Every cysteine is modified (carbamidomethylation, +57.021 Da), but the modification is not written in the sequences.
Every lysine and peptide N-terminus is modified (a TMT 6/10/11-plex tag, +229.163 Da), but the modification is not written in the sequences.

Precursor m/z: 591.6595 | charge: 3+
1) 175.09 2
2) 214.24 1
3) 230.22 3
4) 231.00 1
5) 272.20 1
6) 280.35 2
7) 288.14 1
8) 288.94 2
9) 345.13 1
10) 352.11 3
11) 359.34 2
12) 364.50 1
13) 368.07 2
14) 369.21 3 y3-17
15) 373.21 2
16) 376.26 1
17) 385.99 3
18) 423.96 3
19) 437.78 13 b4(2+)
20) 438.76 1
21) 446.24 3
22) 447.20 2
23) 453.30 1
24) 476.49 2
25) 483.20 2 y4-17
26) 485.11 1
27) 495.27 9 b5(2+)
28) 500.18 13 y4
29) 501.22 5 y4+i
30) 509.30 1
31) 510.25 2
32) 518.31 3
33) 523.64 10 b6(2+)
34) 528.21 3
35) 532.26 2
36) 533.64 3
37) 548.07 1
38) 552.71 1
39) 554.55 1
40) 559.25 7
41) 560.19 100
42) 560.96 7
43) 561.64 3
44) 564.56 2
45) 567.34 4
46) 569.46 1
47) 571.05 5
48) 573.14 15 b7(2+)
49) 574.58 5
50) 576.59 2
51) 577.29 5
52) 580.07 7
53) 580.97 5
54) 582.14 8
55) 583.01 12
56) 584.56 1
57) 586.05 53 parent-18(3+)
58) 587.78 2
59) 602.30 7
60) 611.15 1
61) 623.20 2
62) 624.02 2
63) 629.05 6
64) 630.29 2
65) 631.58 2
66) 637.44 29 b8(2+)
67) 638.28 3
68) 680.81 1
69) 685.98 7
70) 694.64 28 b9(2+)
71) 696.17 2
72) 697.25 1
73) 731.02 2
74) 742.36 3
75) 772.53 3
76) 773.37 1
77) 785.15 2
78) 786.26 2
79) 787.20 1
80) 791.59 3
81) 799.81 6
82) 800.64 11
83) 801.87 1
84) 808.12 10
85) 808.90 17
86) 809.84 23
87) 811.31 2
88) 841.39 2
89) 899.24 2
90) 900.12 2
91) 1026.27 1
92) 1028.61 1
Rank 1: KGTENGVENPNR
Match probability: 99%
Modifications: only the fixed ones
Error: -0.9 ppm
Share of listed intensity explained: 33%
Backbone bonds with an ion: 6 of 11
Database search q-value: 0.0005
Protein: Translocating chain-associated membrane protein 1-like 1 (Tram1l1, Q8QZR0)
Position in protein: 340-351
Taxon: Mus musculus
Precursor neutral mass: 1771.957 Da

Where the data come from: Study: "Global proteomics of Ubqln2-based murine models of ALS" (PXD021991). Species in the dataset: Homo sapiens and Mus musculus. The sample: material: hippocampus; tmt channels: Ubqln2 knockout and wild type littermates mixed; method: TMT10-plex SPS-MS3, Orbitrap Fusion; fraction: 4. Digestion enzyme: trypsin. Fragmentation was carried out by CID. Fragment tolerance: 0.5 m/z.